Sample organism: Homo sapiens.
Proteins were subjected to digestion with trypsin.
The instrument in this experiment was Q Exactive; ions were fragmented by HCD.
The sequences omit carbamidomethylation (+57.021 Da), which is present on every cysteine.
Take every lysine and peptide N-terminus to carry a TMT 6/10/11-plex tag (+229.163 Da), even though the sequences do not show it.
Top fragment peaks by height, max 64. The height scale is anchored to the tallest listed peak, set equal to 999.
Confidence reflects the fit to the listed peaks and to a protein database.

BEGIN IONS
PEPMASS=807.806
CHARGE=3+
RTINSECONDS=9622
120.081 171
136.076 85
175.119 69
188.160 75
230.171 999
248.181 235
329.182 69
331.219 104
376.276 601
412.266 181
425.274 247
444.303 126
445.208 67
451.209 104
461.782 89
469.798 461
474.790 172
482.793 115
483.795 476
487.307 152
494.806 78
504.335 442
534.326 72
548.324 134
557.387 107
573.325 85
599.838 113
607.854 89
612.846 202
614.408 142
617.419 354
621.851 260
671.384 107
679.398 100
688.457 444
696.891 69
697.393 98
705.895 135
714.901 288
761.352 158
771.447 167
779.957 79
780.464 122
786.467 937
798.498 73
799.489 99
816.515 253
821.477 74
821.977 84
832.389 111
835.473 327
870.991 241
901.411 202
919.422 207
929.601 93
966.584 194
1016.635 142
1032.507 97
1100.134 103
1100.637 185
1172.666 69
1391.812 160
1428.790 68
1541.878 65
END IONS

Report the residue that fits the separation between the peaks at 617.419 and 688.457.
gap=71.038; residue=alanine (A); residue mass=71.037

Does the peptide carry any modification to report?
Modified: yes (oxidation on M6).

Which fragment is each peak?
* 230.17 = intact tag
* 786.47 = parent-64(3+)
* 376.28 = y1
* 688.46 = y4
* 504.34 = y2
* 617.42 = y3
* 816.52 = y5
* 966.58 = b8-64
* 120.08 = Imm-F
* 771.45 = y12-18(2+)
* 1391.81 = y10
* 487.31 = y2-17
* 614.41 = b4
* 1016.64 = y7
* 444.30 = b2
* 557.39 = b3
* 331.22 = b1
* 799.49 = y5-17
* 929.60 = y6
* 798.50 = b6-64
* 329.18 = int SLQ
* 1428.79 = b12-64
* 445.21 = int PAFE
* 1541.88 = y12-18

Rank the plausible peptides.
TILGTM[Oxidation]PAFEVSLQALQK (confidence 90%)